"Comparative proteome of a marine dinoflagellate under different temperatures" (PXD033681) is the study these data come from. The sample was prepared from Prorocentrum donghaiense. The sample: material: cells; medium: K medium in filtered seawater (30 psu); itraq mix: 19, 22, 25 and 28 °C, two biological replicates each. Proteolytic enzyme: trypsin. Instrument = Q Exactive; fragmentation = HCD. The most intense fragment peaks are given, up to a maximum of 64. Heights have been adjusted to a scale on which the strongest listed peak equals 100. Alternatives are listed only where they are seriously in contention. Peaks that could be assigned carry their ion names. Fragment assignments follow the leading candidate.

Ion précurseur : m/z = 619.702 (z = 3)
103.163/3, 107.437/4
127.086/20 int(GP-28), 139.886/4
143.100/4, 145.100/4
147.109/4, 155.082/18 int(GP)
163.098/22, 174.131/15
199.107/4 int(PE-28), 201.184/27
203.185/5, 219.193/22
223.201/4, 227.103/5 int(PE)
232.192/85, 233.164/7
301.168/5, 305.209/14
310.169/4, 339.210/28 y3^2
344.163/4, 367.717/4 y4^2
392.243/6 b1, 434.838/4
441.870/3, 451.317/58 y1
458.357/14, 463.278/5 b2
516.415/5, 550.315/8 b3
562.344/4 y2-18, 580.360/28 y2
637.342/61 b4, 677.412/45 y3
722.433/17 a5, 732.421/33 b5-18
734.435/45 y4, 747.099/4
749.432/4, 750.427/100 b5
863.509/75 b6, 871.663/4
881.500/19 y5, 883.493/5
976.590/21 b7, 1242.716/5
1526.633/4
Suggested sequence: (itraq8)-SASSLILFGPEK(itraq8)
How sure: 99%
Chemical formula: C71[13C]14H141N19[15N]2O24
Matched intensity: 68%
Bonds covered: 11 of 11
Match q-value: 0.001
Residues the ladder does not order: none